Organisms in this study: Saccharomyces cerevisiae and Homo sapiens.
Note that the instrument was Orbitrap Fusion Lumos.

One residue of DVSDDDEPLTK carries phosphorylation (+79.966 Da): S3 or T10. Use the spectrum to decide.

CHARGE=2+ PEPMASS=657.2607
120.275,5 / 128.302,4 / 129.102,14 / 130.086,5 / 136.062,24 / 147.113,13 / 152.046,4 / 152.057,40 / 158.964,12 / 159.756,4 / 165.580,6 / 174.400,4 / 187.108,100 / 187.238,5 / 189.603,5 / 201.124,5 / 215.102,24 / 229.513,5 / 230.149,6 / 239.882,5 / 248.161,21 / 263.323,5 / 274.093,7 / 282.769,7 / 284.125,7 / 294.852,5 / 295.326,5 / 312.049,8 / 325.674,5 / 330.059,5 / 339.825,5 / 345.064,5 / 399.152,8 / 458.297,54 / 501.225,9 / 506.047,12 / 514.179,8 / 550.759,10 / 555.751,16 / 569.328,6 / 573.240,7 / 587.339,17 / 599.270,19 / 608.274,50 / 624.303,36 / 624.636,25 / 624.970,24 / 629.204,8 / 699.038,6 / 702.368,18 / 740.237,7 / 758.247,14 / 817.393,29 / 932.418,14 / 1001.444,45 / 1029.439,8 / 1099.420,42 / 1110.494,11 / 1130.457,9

The peptide is DVS[+79.9663]DDDEPLTK, with the modification on S3. S3, not T10, is consistent with y2 at 248.161, y4 at 458.297 and y7 at 817.393.

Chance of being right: 0.99
Assignments: 187.108 a2 | 458.297 y4 | 608.274 precursor-98^2 | 1001.444 y9-98 | 1099.420 y9 | 817.393 y7 | 215.102 b2 | 248.161 y2 | 702.368 y6 | 587.339 y5 | 932.418 y8 | 758.247 b7-98 | 129.102 y1-18 | 147.113 y1 | 550.759 y10-98^2 | 501.225 y9-98^2 | 629.204 b6-98 | 399.152 b4-98 | 514.179 b5-98 | 284.125 b3-98 | 569.328 y5-18 | 230.149 y2-18 | 130.086 y1-17